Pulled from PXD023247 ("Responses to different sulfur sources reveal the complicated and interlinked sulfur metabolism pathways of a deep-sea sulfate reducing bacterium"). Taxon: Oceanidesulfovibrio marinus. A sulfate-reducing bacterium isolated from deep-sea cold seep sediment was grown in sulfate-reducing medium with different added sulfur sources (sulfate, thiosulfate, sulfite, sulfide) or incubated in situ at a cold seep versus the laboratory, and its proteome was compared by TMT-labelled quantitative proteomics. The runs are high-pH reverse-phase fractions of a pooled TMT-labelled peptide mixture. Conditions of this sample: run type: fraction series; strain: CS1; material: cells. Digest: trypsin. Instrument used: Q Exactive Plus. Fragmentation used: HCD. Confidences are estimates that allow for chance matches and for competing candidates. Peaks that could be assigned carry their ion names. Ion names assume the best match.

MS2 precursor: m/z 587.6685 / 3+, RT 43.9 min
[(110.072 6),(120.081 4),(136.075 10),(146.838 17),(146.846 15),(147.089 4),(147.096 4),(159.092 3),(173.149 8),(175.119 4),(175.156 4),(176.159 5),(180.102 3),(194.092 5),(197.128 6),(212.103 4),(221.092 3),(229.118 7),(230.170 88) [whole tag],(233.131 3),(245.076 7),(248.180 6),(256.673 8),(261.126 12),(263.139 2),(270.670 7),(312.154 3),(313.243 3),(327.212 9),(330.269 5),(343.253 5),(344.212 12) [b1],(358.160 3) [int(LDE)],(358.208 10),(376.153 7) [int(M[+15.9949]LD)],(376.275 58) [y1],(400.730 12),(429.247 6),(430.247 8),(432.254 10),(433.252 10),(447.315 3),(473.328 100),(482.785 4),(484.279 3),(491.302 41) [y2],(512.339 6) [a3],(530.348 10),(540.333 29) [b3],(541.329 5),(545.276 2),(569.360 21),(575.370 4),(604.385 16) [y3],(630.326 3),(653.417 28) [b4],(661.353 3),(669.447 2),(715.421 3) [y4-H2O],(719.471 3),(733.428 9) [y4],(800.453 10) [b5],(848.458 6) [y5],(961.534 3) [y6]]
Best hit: [+229.1629]-NPVIM[+15.9949]LDEIDK[+229.1629] (prob. 0.99)
PTMs: a TMT 6/10/11-plex tag on the N-terminus, oxidation on M5 and a TMT 6/10/11-plex tag on K11 | Chemical formula: C72[13C]8H135N15[15N]2O24S | Theoretical neutral mass: 1759.9796 Da | Error: +2.3 ppm | Intensity explained: 44% | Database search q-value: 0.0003 | Source protein: Lon protease (lon, A0A6P1ZFG2) | Residues: 448-458 | Species: Oceanidesulfovibrio marinus | Precursor neutral mass: 1759.984 Da